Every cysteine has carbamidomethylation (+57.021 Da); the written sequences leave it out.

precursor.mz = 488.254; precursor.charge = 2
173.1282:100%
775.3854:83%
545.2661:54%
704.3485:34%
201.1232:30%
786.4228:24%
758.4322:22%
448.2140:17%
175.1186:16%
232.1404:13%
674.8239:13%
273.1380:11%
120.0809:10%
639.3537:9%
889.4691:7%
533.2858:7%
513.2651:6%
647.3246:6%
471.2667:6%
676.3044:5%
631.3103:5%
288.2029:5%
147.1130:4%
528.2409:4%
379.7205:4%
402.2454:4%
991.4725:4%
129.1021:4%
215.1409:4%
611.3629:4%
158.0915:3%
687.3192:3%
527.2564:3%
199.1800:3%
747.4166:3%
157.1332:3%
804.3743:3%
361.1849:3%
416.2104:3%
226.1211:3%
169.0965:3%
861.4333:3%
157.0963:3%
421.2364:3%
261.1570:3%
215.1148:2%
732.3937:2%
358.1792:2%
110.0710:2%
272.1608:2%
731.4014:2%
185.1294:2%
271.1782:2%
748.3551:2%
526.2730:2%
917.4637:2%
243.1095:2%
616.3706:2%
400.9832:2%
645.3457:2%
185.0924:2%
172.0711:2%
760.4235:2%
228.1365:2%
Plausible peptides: {"SLAGNMNIR": "99%"}
Formula: C39H70N14O13S; Monoisotopic mass: 974.4967 Da; Explained intensity: 51%; Bonds covered: 7 of 8; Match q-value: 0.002; Source protein: Alpha-2-macroglobulin like 1 (A2ML1, F1MB32); Residues: 1149-1157; Species: Bos taurus; Cleavage: one end was not made by the enzyme
Annotation:
m/z 157.1332: int LA-CO
m/z 158.0915: y1-NH3
m/z 172.0711: int GN
m/z 173.1282: a2
m/z 175.1186: y1
m/z 185.1294: int LA
m/z 201.1232: b2
m/z 243.1095: int AGN
m/z 271.1782: y2-NH3
m/z 272.1608: b3
m/z 288.2029: y2
m/z 402.2454: y3
m/z 533.2858: y4
m/z 647.3246: y5
m/z 687.3192: y6-NH3
m/z 704.3485: y6
m/z 775.3854: y7

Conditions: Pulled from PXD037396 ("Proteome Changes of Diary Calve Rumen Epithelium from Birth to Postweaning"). Biological source: Bos taurus. Sample conditions: strain: Holstein; material: rumen epithelium. Enzyme: trypsin. Mass spectrometer: Q Exactive HF. Fragmentation method: HCD.